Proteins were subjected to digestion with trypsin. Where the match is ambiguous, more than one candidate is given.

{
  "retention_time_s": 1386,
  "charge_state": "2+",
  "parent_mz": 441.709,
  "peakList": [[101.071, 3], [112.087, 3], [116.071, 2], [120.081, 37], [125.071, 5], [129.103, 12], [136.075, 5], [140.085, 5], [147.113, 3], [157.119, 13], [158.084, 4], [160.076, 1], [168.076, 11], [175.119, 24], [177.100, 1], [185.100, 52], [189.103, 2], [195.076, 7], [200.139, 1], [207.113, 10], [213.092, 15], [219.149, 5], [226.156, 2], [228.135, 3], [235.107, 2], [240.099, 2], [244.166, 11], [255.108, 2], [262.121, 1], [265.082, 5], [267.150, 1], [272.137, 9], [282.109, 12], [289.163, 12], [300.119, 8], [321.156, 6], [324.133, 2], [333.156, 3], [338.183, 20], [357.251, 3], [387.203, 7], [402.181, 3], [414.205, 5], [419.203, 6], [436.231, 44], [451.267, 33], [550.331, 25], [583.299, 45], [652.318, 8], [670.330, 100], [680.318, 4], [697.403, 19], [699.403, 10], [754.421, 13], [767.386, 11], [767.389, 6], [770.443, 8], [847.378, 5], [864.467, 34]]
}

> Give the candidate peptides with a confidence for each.
DPSFFNR (0.99)

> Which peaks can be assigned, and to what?
175.119 = y1, 289.163 = y2, 436.231 = y3, 583.299 = y4, 670.330 = y5, 767.386 = y6, 300.119 = b3, 272.137 = y2-NH3, 419.203 = y3-NH3, 652.318 = y5-H2O, 195.076 = b2-H2O, 282.109 = b3-H2O, 207.113 = internal SF-CO, 235.107 = internal SF, 262.121 = internal FN, 112.087 = Imm-R-NH3, 120.081 = Imm-F

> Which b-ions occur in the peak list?
b3.

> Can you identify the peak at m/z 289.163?
The peak at m/z 289.163 is assigned to y2, which represents the last 2 residues (NR), charge 1+.

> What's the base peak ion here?
Identity of m/z 670.330: y5 - the last 5 residues (SFFNR), charge 1+.